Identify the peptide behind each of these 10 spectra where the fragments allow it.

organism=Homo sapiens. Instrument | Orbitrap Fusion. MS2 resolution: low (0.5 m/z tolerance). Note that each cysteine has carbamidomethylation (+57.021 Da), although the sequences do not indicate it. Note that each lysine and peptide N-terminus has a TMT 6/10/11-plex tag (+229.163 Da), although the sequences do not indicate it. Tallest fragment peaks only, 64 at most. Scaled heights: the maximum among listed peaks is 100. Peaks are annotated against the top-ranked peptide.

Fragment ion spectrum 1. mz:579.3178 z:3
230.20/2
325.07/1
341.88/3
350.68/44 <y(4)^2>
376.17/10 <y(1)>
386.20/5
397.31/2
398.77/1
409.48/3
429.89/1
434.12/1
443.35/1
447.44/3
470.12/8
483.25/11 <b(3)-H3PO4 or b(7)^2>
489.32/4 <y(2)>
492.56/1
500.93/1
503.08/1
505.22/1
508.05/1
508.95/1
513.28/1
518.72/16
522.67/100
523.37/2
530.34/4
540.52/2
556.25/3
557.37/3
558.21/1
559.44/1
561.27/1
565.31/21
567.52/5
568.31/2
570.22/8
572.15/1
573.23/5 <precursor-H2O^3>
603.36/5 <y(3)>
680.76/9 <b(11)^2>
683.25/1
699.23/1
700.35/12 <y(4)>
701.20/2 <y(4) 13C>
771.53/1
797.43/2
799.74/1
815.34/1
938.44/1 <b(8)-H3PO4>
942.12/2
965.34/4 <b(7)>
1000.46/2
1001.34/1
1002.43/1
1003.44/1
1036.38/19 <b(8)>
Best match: ALS(+79.97)TDPAAPNLK
Certainty: 55%
Lower-ranked matches: ALST(+79.97)DPAAPNLK, probability 45%
The fragments leave the site open.
Observed mass: 1734.932 Da

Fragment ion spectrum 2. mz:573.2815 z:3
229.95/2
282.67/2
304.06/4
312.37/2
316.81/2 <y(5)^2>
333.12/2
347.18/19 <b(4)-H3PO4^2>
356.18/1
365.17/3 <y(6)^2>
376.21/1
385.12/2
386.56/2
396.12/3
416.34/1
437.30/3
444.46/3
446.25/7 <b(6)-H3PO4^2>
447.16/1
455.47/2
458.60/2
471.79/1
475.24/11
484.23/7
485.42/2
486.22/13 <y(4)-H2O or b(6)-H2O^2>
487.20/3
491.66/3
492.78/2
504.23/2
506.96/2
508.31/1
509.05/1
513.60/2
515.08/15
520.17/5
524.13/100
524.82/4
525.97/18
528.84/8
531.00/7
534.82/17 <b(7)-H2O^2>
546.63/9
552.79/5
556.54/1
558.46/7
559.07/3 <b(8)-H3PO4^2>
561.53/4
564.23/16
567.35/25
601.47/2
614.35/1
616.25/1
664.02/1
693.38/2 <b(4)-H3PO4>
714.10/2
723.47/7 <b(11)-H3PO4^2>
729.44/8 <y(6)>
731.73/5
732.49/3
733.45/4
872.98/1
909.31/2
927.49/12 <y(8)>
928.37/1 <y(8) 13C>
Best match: TRHS(+79.97)PTPQQSNR
Certainty: 95%
Explained intensity: 23% | Cleavages seen: 3 of 11 | Observed mass: 1716.823 Da

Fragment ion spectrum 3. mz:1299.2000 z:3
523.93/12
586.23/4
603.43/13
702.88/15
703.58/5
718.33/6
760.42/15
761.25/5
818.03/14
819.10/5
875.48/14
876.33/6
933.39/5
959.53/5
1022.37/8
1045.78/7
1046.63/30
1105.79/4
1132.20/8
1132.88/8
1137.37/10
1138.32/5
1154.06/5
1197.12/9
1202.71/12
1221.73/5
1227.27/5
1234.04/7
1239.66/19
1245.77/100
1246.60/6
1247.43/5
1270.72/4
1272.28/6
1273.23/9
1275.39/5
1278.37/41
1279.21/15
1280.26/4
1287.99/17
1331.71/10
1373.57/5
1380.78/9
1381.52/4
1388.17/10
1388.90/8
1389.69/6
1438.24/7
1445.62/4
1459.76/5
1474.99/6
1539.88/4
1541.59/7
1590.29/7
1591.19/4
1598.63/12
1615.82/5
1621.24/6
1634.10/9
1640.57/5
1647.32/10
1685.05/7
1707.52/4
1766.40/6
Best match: no confident match
Observed mass: 3894.578 Da

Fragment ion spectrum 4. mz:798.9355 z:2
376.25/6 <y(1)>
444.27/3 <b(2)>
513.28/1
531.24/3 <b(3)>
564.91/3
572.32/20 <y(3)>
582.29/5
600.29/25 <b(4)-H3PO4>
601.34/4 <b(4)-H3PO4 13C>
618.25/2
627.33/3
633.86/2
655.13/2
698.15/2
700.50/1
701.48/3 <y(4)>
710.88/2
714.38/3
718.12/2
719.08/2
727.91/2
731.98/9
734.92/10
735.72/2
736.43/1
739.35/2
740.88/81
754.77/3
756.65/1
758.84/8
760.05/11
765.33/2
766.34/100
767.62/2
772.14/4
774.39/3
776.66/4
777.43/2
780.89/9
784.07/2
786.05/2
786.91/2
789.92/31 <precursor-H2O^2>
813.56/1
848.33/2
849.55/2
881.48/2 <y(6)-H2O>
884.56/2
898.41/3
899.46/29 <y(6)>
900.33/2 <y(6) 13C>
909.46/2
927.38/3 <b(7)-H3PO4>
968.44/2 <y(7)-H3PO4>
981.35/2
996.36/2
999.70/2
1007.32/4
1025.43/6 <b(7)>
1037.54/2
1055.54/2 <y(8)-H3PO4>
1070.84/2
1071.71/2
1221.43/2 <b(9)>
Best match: TLSS(+79.97)PTEPVK
Certainty: 95%
Explained intensity: 31% | Cleavages seen: 6 of 9 | Observed mass: 1595.856 Da

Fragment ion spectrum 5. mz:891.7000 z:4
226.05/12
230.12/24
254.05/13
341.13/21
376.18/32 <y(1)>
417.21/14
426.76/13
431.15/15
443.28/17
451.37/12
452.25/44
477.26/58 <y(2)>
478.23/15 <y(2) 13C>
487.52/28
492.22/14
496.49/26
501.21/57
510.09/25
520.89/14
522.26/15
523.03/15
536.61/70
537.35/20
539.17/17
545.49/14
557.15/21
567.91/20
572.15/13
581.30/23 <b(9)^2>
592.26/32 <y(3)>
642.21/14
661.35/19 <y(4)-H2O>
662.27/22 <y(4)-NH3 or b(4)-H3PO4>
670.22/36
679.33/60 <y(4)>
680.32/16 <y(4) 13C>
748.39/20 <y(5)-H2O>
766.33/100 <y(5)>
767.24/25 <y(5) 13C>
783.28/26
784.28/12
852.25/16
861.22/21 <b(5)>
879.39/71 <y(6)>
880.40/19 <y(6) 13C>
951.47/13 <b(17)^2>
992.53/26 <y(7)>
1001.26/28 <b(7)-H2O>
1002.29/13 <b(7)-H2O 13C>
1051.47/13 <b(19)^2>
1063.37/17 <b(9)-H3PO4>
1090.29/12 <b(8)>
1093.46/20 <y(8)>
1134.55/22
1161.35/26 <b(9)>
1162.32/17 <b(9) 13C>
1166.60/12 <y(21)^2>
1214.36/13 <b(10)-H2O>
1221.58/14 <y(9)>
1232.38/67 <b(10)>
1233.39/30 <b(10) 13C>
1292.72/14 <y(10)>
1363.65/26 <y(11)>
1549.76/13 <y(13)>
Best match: S(+79.97)M(+15.99)SETGTAAAPGVSSELLSVAAQTLLSSDTK
Certainty: 35%
Lower-ranked matches: SM(+15.99)S(+79.97)ETGTAAAPGVSSELLSVAAQTLLSSDTK, probability 30%; SM(+15.99)SET(+79.97)GTAAAPGVSSELLSVAAQTLLSSDTK, probability 25%
The fragments leave the site open.
Observed mass: 3562.771 Da

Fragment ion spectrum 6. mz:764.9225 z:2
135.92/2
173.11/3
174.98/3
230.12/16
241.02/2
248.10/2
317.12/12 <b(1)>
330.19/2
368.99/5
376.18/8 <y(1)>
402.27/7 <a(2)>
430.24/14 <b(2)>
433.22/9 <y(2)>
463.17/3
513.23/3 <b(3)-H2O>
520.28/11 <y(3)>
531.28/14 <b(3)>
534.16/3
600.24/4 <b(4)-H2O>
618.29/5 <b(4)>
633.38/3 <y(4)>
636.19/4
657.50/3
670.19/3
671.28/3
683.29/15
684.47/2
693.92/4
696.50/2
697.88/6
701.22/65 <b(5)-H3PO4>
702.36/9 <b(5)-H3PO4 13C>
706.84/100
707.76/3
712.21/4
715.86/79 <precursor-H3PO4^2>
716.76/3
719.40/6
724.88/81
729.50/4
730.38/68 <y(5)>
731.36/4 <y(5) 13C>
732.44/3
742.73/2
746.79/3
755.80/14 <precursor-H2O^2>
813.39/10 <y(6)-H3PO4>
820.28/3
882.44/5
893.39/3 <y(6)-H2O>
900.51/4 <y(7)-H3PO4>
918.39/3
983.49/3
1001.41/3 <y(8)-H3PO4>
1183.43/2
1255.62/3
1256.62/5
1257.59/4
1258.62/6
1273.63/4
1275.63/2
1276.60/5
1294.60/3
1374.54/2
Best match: SITST(+79.97)PLSGK
Certainty: 95%
Explained intensity: 50% | Cleavages seen: 9 of 9 | Observed mass: 1527.830 Da

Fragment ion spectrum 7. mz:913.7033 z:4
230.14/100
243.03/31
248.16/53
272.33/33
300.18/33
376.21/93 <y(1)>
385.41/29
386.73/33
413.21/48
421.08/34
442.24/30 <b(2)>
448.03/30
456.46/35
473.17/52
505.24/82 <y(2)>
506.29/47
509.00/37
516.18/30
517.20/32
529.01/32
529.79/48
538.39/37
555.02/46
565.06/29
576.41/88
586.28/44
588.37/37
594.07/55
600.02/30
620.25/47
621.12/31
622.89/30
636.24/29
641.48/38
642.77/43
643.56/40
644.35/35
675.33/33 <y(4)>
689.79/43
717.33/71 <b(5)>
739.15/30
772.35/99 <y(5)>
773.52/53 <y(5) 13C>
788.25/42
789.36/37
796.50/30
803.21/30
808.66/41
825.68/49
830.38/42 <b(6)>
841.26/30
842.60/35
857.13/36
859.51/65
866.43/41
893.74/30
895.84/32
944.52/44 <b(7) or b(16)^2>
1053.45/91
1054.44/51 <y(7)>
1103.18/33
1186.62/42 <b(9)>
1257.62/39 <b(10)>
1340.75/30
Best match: VLSSTINNQAVETDEGIEEEIPDS(+79.97)PGIEK
Certainty: 98%
Explained intensity: 24% | Cleavages seen: 10 of 28 | Observed mass: 3650.784 Da

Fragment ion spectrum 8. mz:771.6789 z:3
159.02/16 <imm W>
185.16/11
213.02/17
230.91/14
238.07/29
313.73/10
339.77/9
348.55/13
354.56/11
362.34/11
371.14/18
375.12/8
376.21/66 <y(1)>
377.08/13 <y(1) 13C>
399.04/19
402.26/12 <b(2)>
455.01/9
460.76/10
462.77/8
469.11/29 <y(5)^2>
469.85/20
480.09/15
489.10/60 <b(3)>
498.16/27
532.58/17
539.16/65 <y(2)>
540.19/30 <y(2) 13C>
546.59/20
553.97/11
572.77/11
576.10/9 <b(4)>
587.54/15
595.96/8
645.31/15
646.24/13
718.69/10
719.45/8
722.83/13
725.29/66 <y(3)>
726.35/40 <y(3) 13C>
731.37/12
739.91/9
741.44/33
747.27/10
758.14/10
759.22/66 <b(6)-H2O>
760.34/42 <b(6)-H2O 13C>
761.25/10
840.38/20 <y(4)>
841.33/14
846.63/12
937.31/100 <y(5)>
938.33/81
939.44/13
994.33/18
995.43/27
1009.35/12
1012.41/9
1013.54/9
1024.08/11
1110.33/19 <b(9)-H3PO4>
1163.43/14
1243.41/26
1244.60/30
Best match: ATSSSNPS(+79.97)S(+79.97)PAPDWYK
Certainty: 55%
Lower-ranked matches: ATSSS(+79.97)NPSS(+79.97)PAPDWYK, probability 30%; ATSSS(+79.97)NPS(+79.97)SPAPDWYK, probability 5%
The fragments leave the site open.
Observed mass: 2312.015 Da

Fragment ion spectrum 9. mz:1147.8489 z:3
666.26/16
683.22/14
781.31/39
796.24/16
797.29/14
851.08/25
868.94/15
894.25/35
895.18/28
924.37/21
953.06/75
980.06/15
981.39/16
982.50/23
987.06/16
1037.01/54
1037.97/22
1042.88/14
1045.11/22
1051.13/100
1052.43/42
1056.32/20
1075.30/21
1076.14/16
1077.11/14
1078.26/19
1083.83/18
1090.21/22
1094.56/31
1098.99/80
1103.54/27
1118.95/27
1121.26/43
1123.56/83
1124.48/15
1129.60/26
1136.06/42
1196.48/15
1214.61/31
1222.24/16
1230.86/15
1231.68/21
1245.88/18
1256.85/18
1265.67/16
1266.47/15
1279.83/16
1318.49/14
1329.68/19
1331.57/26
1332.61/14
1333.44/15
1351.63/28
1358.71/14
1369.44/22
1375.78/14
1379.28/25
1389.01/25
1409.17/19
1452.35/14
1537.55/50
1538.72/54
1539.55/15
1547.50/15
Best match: unidentified
Observed mass: 3440.525 Da

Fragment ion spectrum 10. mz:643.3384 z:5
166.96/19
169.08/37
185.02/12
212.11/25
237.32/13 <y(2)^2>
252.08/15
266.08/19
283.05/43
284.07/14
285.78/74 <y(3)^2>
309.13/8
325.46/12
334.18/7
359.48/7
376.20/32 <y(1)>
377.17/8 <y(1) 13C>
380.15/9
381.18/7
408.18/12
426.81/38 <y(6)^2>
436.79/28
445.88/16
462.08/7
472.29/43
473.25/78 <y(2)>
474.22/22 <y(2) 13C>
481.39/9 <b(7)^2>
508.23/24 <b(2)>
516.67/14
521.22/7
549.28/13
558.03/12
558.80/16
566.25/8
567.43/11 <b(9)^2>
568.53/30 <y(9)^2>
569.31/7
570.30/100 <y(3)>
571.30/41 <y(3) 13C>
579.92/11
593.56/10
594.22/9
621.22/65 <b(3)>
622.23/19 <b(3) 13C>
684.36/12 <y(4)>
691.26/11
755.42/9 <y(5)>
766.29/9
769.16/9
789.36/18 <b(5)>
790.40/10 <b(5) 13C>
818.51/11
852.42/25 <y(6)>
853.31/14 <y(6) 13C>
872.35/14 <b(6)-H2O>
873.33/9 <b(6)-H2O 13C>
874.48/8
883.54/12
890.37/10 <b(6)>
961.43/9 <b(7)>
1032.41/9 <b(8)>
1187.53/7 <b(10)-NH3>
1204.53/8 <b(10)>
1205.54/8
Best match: YDIPATAATATS(+79.97)PTPNPVPSVPANPPK
Certainty: 65%
Lower-ranked matches: YDIPATAATATSPT(+79.97)PNPVPSVPANPPK, probability 20%; YDIPATAATAT(+79.97)SPTPNPVPSVPANPPK, probability 5%
The fragments leave the site open.
Observed mass: 3211.656 Da